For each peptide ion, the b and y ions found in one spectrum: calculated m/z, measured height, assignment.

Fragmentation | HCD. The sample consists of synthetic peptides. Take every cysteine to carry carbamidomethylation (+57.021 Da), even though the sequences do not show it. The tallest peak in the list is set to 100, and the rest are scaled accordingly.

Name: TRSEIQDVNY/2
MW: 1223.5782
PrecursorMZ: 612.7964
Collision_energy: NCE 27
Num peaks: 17
182.081 22 y1
258.156 3 b2
294.161 1 b5^2
296.124 43 y2
358.190 5 b6^2
395.193 2 y3
415.704 27 b7^2
465.238 10 b8^2
474.231 10 b4
510.219 1 y4
522.259 4 b9^2
587.315 25 b5
638.278 2 y5
715.373 33 b6
830.400 100 b7
929.469 89 b8
1043.512 32 b9

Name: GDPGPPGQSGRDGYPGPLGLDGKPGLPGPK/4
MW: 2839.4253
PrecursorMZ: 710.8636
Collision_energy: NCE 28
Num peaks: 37
147.113 3 y1
173.056 9 b2
244.166 8 y2
270.108 6 b3
301.187 4 y3
327.130 16 b4
333.203 16 y7^2
397.250 2 y8^2
398.240 30 y4
424.183 3 b5
425.761 15 y9^2
483.274 4 y10^2
500.624 5 y16^3
511.324 1 y5
539.816 4 y11^2
568.327 11 y12^2
665.398 100 y7
673.396 10 y14^2
683.369 2 y21^3
712.380 3 y22^3
750.433 26 y16^2
774.073 7 y24^3
793.493 2 y8
806.424 56 y25^3
838.775 54 y26^3
847.422 2 b27^3
850.515 11 y9
857.782 32 y27^3
890.133 7 y28^3
938.453 5 b20^2
965.541 15 y10
1078.625 3 y11
1135.647 9 y12
1160.606 3 y24^2
1209.132 5 y25^2
1248.731 3 y13
1402.805 1 y15

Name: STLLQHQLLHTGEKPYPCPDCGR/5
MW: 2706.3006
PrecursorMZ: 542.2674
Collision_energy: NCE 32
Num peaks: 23
175.119 5 y1
189.087 27 b2
232.140 3 y2
302.171 2 b3
302.629 19 y5^2
392.171 40 y3
431.171 33 y7^2
507.198 14 y4
558.577 8 y14^3
561.229 4 y9^2
586.333 5 b10^2
604.251 100 y5
718.308 7 y12^2
722.339 22 y18^3
764.281 14 y6
765.025 3 y19^3
768.832 15 y13^2
802.720 3 y20^3
837.362 8 y14^2
861.334 39 y7
893.904 3 y15^2
1024.397 3 y8
1121.450 14 y9

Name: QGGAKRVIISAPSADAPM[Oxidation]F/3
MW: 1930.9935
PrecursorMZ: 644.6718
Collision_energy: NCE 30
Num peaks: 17
166.086 38 y1
186.087 2 b2
243.109 1 b3
313.122 20 y2
410.174 100 y3
462.293 2 b9^2
481.212 5 y4
541.327 12 b11^2
589.854 2 b12^2
633.370 8 b13^2
668.888 8 b14^2
726.402 75 b15^2
761.920 70 b16^2
883.965 12 b18^2
923.578 6 b9
1010.611 3 b10
1081.648 16 b11

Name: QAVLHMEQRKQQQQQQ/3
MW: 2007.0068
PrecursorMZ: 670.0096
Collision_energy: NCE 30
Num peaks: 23
147.076 100 y1
200.103 45 b2
275.135 24 y2
299.171 50 b3
403.194 5 y3
412.255 4 b4
536.286 14 y8^2
547.282 3 b9^2
549.314 7 b5
600.316 26 y9^2
611.330 4 b10^2
675.359 6 b11^2
680.355 3 b6
730.357 40 y11^2
739.388 15 b12^2
798.887 75 y12^2
803.418 21 b13^2
809.397 5 b7
855.429 65 y13^2
867.447 33 b14^2
904.963 56 y14^2
931.476 20 b15^2
940.481 21 y15^2

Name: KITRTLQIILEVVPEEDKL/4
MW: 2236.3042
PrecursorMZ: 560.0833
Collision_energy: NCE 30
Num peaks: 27
132.102 6 y1
242.186 1 b2
260.197 5 y2
356.569 1 b9^3
365.685 88 y6^2
375.224 5 y3
415.219 4 y7^2
421.266 2 b7^2
437.278 2 b11^3
470.301 1 b12^3
477.808 15 b8^2
504.266 7 y4
534.350 31 b9^2
590.892 27 b10^2
600.383 1 b5
633.309 7 y5
655.414 100 b11^2
704.948 36 b12^2
730.362 85 y6
754.482 3 b13^2
829.430 2 y7
841.525 2 b7
928.499 1 y8
954.609 3 b8
989.565 1 b17^2
1067.693 3 b9
1309.820 2 b11

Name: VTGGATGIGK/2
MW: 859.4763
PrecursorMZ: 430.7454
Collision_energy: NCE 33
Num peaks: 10
147.113 100 y1
201.123 33 b2
204.134 32 y2
258.145 23 b3
317.218 11 y3
374.240 16 y4
386.203 9 b5
475.287 17 y5
660.367 77 y8
761.415 63 y9

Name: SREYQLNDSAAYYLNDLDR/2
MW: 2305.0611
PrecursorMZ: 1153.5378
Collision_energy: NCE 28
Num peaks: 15
175.119 55 y1
373.183 4 b3
403.230 50 y3
518.257 4 y4
745.384 6 y6
891.432 4 b7
908.447 4 y7
1006.459 100 b8
1142.548 7 y9
1213.585 4 y10
1300.617 74 y11
1398.628 6 b12
1529.687 5 y13
1561.692 5 b13
1903.846 24 b16

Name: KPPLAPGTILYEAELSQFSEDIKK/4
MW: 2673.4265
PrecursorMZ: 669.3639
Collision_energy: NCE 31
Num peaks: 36
147.113 12 y1
226.155 7 b2
275.208 11 y2
323.208 3 b3
331.205 2 b7^2
360.200 2 y6^2
381.729 10 b8^2
388.292 7 y3
433.735 2 y7^2
436.292 6 b4
438.271 8 b9^2
494.813 9 b10^2
497.764 3 y8^2
503.319 7 y4
507.329 30 b5
541.280 9 y9^2
562.946 7 y14^3
576.345 4 b11^2
597.822 9 y10^2
632.361 7 y5
661.403 8 b7
662.343 13 y11^2
697.862 46 y12^2
719.393 22 y6
723.376 4 y19^3
843.915 100 y14^2
866.462 22 y7
875.535 65 b9
900.457 51 y15^2
956.999 6 y16^2
988.619 19 b10
994.520 11 y8
1081.552 35 y9
1194.636 14 y10
1323.679 7 y11
1394.716 8 y12

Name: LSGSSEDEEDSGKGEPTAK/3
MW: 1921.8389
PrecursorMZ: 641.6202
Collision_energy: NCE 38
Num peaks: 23
147.113 30 y1
201.123 38 b2
218.150 31 y2
319.198 5 y3
394.219 5 y8^2
416.250 100 y4
437.735 21 y9^2
495.249 18 y10^2
545.293 7 y5
602.314 37 y6
624.291 9 y12^2
681.805 9 y13^2
730.409 6 y7
746.326 6 y14^2
787.431 24 y8
789.842 8 y15^2
833.358 7 y16^2
861.869 7 y17^2
874.463 55 y9
989.490 57 y10
1118.532 31 y11
1247.575 15 y12
1362.602 7 y13

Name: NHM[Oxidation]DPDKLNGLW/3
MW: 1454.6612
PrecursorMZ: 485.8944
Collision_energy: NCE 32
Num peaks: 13
205.097 100 y1
252.109 60 b2
318.181 3 y2
399.145 11 b3
427.677 2 b7^2
484.219 6 b8^2
514.171 44 b4
541.240 3 b9^2
569.751 10 b10^2
611.224 2 b5
726.251 29 b6
854.346 9 b7
967.430 3 b8

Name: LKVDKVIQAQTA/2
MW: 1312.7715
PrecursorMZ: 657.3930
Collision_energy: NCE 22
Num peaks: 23
191.103 35 y2
242.186 43 b2
319.161 18 y3
341.255 11 b3
390.198 17 y4
456.282 10 b4
462.797 2 b8^2
498.316 4 b9^2
518.257 26 y5
562.345 87 b10^2
584.377 9 b5
600.851 12 y11^2
612.869 100 b11^2
631.341 13 y6
683.445 19 b6
730.409 3 y7
796.529 27 b7
858.504 4 y8
924.588 22 b8
973.531 8 y9
995.625 16 b9
1072.600 29 y10
1123.683 14 b10

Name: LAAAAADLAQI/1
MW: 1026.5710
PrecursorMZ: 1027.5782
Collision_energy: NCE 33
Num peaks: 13
132.102 1 y1
185.128 28 b2
256.166 62 b3
260.160 13 y2
327.203 74 b4
331.198 5 y3
398.240 71 b5
444.282 1 y4
469.277 30 b6
584.304 100 b7
697.388 28 b8
768.425 7 b9
896.484 1 b10